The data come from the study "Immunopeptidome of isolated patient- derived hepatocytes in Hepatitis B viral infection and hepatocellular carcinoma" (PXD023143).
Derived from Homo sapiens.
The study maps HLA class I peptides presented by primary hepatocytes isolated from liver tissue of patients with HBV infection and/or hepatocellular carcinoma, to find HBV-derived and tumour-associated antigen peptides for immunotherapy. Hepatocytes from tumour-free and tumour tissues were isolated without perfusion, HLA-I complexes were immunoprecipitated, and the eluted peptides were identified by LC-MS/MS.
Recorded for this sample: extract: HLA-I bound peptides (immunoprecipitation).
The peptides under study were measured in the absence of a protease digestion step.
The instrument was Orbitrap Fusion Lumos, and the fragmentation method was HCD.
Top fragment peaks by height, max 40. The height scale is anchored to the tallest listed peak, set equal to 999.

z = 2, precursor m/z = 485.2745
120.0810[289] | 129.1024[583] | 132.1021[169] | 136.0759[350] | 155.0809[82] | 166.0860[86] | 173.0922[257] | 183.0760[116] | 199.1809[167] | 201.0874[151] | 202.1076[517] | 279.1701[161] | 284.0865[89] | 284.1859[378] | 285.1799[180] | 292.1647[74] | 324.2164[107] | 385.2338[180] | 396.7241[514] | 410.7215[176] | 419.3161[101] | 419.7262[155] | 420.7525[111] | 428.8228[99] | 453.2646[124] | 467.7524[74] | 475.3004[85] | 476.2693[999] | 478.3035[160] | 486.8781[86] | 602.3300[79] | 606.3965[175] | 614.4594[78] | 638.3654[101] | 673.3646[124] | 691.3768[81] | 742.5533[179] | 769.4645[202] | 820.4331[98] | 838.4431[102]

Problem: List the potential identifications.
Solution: EAYKKAFL (confidence 0.99)

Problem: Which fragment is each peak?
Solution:
imm. F: 120.0810
y(1): 132.1021
imm. Y: 136.0759
a(2): 173.0922
b(2)-H2O: 183.0760
b(2): 201.0874
y(2): 279.1701
int. YK: 292.1647
y(6) 2+: 385.2338
b(7)-H2O 2+: 410.7215
b(7) 2+: 419.7262
y(7) 2+: 420.7525
int. KKAF: 475.3004
precursor-H2O 2+: 476.2693
y(4): 478.3035
b(5)-H2O: 602.3300
y(5): 606.3965
b(6)-H2O: 673.3646
b(6): 691.3768
y(6): 769.4645
b(7)-H2O: 820.4331
b(7): 838.4431